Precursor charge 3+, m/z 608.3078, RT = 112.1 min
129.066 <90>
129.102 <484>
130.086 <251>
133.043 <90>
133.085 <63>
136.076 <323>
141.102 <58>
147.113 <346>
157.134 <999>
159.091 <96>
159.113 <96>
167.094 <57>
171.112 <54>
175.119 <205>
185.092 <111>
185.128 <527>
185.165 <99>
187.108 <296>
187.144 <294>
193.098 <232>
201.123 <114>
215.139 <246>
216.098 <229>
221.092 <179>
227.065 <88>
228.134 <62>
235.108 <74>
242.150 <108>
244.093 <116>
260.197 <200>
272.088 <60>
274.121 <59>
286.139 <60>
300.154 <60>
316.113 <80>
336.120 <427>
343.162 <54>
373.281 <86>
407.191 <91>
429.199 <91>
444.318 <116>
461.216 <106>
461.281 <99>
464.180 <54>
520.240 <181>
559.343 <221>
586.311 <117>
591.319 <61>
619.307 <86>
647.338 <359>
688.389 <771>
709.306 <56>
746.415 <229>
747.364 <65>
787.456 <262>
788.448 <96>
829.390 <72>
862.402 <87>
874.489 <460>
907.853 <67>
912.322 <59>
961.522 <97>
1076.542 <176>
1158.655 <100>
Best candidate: ALGYDVQDSSVEDALIK
Assignment confidence: weak
Alternatives: ALGYDVQDSSVEDALLK [weak]
Observed mass: 1821.902 Da
Peaks accounted for for the leading candidate:
ion	m/z
a2+	157.134
y6+	688.389
b2+	185.128
y1-H2O+	129.102
y8+	874.489
int. GYD	336.120
y1+	147.113
imm. Y	136.076
int. SV	187.108
y3++	187.144
y7+	787.456
y1-NH3+	130.086
int. GY-CO	193.098
int. QD-CO	216.098
y5+	559.343
y2+	260.197
b5+	520.240
int. GY	221.092
y10+	1076.542
int. QD	244.093
y4+	444.318
b3+	242.150
y9+	961.522
int. SV-CO	159.113
int. EDAL	429.199
b8+	862.402
y3+	373.281
b6+	619.307
int. EDA	316.113
b7+	747.364
int. VQ	228.134
int. DAL	300.154
int. DVQ	343.162
int. LG	171.112

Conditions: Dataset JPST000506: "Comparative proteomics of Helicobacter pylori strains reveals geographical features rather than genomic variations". Sample conditions: organism: Helicobacter pylori. Digestion of the proteins employed trypsin.